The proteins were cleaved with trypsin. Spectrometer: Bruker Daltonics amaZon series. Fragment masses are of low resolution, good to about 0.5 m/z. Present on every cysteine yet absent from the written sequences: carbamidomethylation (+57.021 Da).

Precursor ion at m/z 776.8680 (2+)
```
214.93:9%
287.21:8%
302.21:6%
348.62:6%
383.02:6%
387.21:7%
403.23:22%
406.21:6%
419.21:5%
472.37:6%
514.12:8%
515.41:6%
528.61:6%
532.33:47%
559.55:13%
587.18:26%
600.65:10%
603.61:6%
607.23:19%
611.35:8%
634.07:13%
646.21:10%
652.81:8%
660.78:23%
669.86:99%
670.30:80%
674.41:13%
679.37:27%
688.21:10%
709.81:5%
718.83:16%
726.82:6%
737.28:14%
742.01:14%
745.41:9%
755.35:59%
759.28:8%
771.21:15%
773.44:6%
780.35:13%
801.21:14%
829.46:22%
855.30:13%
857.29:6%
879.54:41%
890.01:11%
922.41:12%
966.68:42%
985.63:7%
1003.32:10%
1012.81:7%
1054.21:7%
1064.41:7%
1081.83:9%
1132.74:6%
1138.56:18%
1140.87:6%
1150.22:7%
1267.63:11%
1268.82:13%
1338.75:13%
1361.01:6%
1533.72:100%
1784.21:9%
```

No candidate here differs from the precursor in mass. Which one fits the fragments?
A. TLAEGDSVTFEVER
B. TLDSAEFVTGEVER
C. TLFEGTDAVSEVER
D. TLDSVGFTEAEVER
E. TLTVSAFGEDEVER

A. Count of matched b and y ions: 19 for A, 7 for B, 8 for C, 8 for D and 8 for E.

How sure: 99%
Assignments:
m/z 214.93: b2
m/z 287.21: y2-NH3
m/z 387.21: a4
m/z 403.23: y3
m/z 472.37: b5
m/z 515.41: y4-NH3
m/z 532.33: y4
m/z 587.18: b6
m/z 669.86: y12²⁺
m/z 674.41: b7
m/z 679.37: y5
m/z 745.41: a8
m/z 755.35: b8-H2O
m/z 773.44: b8
m/z 780.35: y6
m/z 879.54: y7
m/z 966.68: y8
m/z 1003.32: b10-H2O
m/z 1064.41: y9-NH3
m/z 1081.83: y9
m/z 1132.74: b11-H2O
m/z 1138.56: y10
m/z 1267.63: y11
m/z 1338.75: y12